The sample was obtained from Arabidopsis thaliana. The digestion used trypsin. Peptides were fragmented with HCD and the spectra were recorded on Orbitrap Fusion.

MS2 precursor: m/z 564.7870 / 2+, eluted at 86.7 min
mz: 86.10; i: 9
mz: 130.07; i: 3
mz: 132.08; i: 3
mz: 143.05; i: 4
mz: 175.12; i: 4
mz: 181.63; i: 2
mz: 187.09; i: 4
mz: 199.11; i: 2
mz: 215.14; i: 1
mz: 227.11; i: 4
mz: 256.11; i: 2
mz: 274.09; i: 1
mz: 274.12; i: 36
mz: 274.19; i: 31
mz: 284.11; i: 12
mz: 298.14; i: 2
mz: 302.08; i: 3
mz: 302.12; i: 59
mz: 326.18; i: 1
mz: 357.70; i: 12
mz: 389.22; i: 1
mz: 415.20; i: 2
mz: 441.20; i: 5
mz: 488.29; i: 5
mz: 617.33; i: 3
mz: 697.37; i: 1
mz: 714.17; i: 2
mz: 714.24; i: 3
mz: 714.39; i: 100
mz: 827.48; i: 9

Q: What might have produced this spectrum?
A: DWIPEVDVR
ID confidence: secure

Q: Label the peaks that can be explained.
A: {"86.10": "imm(L/I)", "175.12": "y1", "199.11": "internal PE-CO", "227.11": "internal PE", "274.12": "a2", "274.19": "y2", "284.11": "b2-H2O", "302.12": "b2", "326.18": "internal PEV", "357.70": "y6++", "389.22": "y3", "415.20": "b3", "441.20": "internal PEVD", "488.29": "y4", "617.33": "y5", "697.37": "y6-NH3", "714.39": "y6", "827.48": "y7"}

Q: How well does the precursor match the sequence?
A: The calculated m/z comes out at 564.7878, for an error of -1.5 ppm.

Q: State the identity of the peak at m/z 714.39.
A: m/z 714.39 is due to y6, that is, the last 6 residues (PEVDVR), charge 1+.

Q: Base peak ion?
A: m/z 714.39, ion y6, the last 6 residues (PEVDVR), charge 1+.

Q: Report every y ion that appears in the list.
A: y1, y2, y3, y4, y5, y6 and y7.